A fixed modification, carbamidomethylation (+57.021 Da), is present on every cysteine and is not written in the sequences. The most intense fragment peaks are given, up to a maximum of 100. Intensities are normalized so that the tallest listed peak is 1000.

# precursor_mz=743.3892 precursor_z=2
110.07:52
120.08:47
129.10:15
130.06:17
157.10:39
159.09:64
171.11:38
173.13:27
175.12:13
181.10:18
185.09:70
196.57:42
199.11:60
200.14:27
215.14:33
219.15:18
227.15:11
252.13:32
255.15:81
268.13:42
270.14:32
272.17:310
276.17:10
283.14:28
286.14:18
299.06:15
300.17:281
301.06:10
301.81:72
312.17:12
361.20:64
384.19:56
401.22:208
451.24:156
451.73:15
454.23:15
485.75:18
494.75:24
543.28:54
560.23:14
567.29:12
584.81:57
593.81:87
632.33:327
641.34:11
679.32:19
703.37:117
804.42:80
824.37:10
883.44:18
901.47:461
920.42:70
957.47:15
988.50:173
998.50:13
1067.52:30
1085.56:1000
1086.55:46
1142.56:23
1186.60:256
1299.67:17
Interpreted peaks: 175.12: y1, 276.17: y2, 632.33: y6, 703.37: y7, 804.42: y8, 901.47: y9, 451.24: y9²⁺, 988.50: y10, 494.75: y10²⁺, 1085.56: y11, 543.28: y11²⁺, 1186.60: y12, 593.81: y12²⁺, 1299.67: y13, 300.17: b2, 401.22: b3, 485.75: y10-H2O²⁺, 584.81: y12-H2O²⁺, 641.34: y13-H2O²⁺, 567.29: b5-H2O, 272.17: a2, 157.10: PS-CO internal, 171.11: TP-CO internal, 181.10: TP-H2O internal, 185.09: PS internal, 199.11: TP internal, 215.14: LT internal, 252.13: PTA-H2O internal, 268.13: TPS-H2O internal, 270.14: PTA internal, 286.14: TPS internal, 159.09: Imm-W
Suggested sequence: WLTPSPTAPSTATR
Confidence in the match: 99%
Not ruled out: -
PTMs: none | Chemical formula: C66H104N18O21 | Calculated monoisotopic mass: 1484.7623 Da | Share of listed intensity explained: 82% | Cleavages seen: 10 of 13 | Measured neutral mass: 1484.764 Da | Residues the ladder does not order: P9-A12

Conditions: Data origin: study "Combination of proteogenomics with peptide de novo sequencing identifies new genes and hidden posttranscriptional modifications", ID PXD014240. Species of origin: Sordaria macrospora. Sample details: strain: R19027 (wild type); genotype: wild type; genome: PRJNA391581; material: mycelium; time: 7 days; medium: BMM liquid medium; method: trypsin digestion, pH 8. The protein sample was treated with trypsin for digestion.